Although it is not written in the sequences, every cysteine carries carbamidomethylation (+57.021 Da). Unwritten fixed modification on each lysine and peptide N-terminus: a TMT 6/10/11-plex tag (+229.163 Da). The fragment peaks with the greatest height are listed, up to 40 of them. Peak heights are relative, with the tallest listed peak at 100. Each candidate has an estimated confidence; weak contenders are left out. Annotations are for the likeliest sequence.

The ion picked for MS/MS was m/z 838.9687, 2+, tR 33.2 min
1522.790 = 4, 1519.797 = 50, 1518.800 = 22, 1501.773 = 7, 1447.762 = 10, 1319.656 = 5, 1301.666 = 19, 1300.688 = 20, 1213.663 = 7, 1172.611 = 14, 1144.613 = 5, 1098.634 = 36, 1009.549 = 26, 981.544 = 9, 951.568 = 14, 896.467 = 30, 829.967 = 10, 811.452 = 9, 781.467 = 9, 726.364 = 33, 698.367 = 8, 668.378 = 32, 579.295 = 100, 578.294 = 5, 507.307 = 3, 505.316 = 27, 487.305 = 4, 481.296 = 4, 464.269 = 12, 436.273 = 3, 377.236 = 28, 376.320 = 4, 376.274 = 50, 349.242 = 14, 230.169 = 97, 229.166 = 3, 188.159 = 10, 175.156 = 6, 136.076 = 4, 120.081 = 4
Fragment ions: 376.274 y(1) | 505.316 y(2) | 668.378 y(3) | 781.467 y(4) | 951.568 y(6) | 1098.634 y(7) | 1213.663 y(8) | 1300.688 y(9) | 377.236 b(1) | 464.269 b(2) | 579.295 b(3) | 726.364 b(4) | 896.467 b(6) | 1009.549 b(7) | 1172.611 b(8) | 1301.666 b(9) | 487.305 y(2)-18 | 349.242 a(1) | 436.273 a(2) | 698.367 a(4) | 1144.613 a(8) | 829.967 parent-18(2+) | 120.081 imm(F) | 136.076 imm(Y) | 230.169 tag ion
Likeliest peptide: FSDFLGLYEK
ID confidence: 99%
Modifications: only the fixed ones
Formula: C75[13C]8H123N13[15N]2O21
Monoisotopic mass: 1675.9227 Da
Mass error: +0.1 ppm
Explained intensity: 80%
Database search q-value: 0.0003
Source protein: Sorting nexin-1 (SNX1, A0A1L1S0C5)
Organism: Gallus gallus

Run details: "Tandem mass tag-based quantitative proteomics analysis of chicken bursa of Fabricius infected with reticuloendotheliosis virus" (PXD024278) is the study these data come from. This sample is of Gallus gallus origin. Recorded for this sample: strain: specific-pathogen-free chicken; material: bursa of Fabricius; fraction: 8. The protease used was trypsin. The mass spectrometer used was Q Exactive Plus, with HCD as the fragmentation method.